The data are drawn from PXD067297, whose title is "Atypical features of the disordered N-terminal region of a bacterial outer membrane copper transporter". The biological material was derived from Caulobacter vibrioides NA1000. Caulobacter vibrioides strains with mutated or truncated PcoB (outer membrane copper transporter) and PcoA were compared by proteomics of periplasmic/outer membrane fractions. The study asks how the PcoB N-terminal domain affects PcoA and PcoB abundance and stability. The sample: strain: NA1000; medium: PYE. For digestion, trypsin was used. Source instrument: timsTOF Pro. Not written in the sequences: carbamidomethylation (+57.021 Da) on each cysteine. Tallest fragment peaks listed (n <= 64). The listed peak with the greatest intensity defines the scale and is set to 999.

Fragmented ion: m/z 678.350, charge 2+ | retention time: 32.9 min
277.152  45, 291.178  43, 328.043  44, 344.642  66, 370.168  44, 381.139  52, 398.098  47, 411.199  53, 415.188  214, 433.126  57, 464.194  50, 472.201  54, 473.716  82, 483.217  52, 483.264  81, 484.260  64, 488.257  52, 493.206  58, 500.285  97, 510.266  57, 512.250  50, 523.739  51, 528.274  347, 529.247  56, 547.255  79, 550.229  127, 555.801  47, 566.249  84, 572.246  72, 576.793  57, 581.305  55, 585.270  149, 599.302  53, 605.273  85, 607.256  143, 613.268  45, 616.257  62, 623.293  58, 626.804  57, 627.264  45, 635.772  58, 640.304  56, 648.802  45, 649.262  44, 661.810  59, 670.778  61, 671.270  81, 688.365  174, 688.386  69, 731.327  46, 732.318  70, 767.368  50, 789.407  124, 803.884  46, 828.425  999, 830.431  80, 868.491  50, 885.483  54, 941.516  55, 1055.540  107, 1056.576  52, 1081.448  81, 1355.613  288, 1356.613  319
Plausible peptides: {"SVNNIPQDMLPK": "55%"}
Ion assignments:
277.152  45 <none>, 291.178  43 <none>, 328.043  44 <none>, 344.642  66 <none>, 370.168  44 <none>, 381.139  52 <none>, 398.098  47 <none>, 411.199  53 <none>, 415.188  214 <b4>, 433.126  57 <none>, 464.194  50 <none>, 472.201  54 <none>, 473.716  82 <none>, 483.217  52 <none>, 483.264  81 <none>, 484.260  64 <none>, 488.257  52 <none>, 493.206  58 <none>, 500.285  97 <none>, 510.266  57 <b5-H2O>, 512.250  50 <none>, 523.739  51 <none>, 528.274  347 <b5>, 529.247  56 <none>, 547.255  79 <none>, 550.229  127 <none>, 555.801  47 <none>, 566.249  84 <none>, 572.246  72 <none>, 576.793  57 <y10-NH3^2>, 581.305  55 <none>, 585.270  149 <internal PQDML>, 599.302  53 <none>, 605.273  85 <none>, 607.256  143 <none>, 613.268  45 <none>, 616.257  62 <none>, 623.293  58 <none>, 626.804  57 <none>, 627.264  45 <none>, 635.772  58 <none>, 640.304  56 <none>, 648.802  45 <none>, 649.262  44 <none>, 661.810  59 <none>, 670.778  61 <none>, 671.270  81 <none>, 688.365  174 <none>, 688.386  69 <none>, 731.327  46 <none>, 732.318  70 <none>, 767.368  50 <none>, 789.407  124 <none>, 803.884  46 <none>, 828.425  999 <y7>, 830.431  80 <none>, 868.491  50 <none>, 885.483  54 <none>, 941.516  55 <y8>, 1055.540  107 <y9>, 1056.576  52 <none>, 1081.448  81 <none>, 1355.613  288 <none>, 1356.613  319 <none>